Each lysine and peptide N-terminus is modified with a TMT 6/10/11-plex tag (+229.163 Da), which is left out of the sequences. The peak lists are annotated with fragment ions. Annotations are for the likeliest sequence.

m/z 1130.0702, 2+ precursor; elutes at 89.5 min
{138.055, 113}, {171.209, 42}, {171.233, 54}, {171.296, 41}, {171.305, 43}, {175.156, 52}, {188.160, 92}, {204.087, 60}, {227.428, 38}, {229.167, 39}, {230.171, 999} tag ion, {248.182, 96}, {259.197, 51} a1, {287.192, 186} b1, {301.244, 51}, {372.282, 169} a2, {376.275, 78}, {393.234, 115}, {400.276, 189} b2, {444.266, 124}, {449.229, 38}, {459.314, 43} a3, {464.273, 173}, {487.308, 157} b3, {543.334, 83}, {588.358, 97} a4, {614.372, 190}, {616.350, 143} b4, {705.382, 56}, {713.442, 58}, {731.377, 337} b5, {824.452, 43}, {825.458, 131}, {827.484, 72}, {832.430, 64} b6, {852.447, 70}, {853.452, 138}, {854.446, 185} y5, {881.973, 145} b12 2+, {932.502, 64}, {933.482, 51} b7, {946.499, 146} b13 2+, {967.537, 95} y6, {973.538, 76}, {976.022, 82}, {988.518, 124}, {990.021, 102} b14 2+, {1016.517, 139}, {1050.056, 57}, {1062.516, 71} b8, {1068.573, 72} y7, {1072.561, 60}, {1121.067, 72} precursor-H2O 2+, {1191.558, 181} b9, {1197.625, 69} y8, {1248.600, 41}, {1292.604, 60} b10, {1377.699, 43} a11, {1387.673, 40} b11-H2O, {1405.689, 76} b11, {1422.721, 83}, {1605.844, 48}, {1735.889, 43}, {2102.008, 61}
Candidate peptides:
  GLSEDTTEETLKESFD | firm, 99%
Modifications: only the fixed ones | Calculated mass: 2258.1207 Da | Matched intensity: 56% | Backbone bonds with an ion: 14 of 15 | Protein's organism: Homo sapiens | Precursor neutral mass: 2258.126 Da

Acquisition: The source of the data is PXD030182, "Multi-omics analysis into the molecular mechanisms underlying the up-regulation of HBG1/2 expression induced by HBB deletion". This one is from Homo sapiens. Sample conditions: strain: HUDEP2; material: cells; mixed conditions: wild type and HBB knockout. Proteins were digested with trypsin. Fragment spectra were generated by HCD and measured on LTQ Orbitrap.